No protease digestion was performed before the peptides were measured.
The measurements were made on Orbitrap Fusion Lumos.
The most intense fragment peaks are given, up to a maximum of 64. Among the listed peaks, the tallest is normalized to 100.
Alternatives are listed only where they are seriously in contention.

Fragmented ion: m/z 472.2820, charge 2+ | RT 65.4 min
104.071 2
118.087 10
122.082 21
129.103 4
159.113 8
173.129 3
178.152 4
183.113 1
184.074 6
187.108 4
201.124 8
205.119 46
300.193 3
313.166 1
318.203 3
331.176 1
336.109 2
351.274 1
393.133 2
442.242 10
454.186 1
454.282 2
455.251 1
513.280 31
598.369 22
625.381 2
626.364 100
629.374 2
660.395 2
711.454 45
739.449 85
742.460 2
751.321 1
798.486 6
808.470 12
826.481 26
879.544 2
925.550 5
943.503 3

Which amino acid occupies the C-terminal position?
Residue: valine (V).

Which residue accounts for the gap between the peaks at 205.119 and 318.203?
Difference 113.084, in line with leucine or isoleucine (L/I) (residue mass 113.084).

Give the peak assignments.
m/z 118.09: y1
m/z 205.12: y2
m/z 318.20: y3
m/z 442.24: b4
m/z 513.28: b5
m/z 626.36: b6
m/z 739.45: b7
m/z 826.48: b8
m/z 187.11: y2-H2O
m/z 300.19: y3-H2O
m/z 808.47: b8-H2O
m/z 598.37: a6
m/z 711.45: a7
m/z 798.49: a8
m/z 173.13: internal LS-CO
m/z 183.11: internal LS-H2O
m/z 201.12: internal LS

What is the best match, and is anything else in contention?
RLGDAILSV
Match probability: 98%

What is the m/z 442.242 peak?
m/z 442.242 = b4; the first 4 residues (RLGD), charge 1+.

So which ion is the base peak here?
m/z: 626.364 | Ion: b6 | Description: the first 6 residues (RLGDAI), charge 1+

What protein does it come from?
Beta-2-syntrophin (SNTB2, Q13425), residues 158 to 166.